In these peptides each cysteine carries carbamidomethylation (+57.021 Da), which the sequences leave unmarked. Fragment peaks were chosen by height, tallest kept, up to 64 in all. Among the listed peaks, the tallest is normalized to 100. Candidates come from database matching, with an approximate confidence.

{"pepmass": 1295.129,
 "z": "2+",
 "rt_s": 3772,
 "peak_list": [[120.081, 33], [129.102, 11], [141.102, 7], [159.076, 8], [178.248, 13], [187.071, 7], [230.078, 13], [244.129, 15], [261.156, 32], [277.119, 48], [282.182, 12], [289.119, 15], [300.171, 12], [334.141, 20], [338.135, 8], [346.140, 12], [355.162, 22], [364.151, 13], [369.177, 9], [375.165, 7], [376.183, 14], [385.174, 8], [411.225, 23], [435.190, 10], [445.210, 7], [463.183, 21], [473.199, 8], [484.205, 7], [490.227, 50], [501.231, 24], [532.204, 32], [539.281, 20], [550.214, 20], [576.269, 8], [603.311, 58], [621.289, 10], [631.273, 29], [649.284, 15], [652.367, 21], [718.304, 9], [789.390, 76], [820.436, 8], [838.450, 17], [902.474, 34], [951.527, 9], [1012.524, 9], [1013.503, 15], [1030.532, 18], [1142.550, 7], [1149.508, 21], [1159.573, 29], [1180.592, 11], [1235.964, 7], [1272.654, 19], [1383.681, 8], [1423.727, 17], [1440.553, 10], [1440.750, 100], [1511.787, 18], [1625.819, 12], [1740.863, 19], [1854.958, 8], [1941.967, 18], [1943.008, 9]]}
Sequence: NAFESVSLDDAPALEQLWLNDNK, 99%
Mods: none
Molecular formula: C114H173N29O40
Calculated monoisotopic mass: 2588.2395 Da
Explained intensity: 74%
Bonds covered: 12 of 22
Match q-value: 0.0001
Identified fragments: 120.08 imm F, 129.10 y1-H2O, 159.08 internal-DA-CO, 187.07 internal-DA, 230.08 internal-ND, 244.13 y2-NH3, 261.16 y2, 277.12 internal-FE, 282.18 internal-PAL, 300.17 internal-LW, 346.14 internal-FES-H2O, 355.16 internal-DAPA, 364.15 internal-FES, 376.18 y3, 411.23 internal-PALE, 435.19 internal-AFES, 473.20 y4-NH3, 490.23 y4, 532.20 b5-NH3, 539.28 internal-PALEQ, 603.31 y5, 631.27 b6-NH3, 652.37 internal-PALEQL, 718.30 b7-NH3, 789.39 y6, 902.47 y7, 1012.52 y8-H2O, 1013.50 y8-NH3, 1030.53 y8, 1142.55 y9-NH3, 1149.51 b11, 1159.57 y9, 1272.65 y10, 1423.73 y12-NH3, 1440.75 y12, 1511.79 y13, 1941.97 y17

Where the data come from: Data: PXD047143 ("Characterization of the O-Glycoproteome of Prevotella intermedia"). Biological source: Prevotella intermedia ATCC 25611 = DSM 20706. Digestion of the proteins employed trypsin. Spectrometer: Orbitrap Fusion Lumos.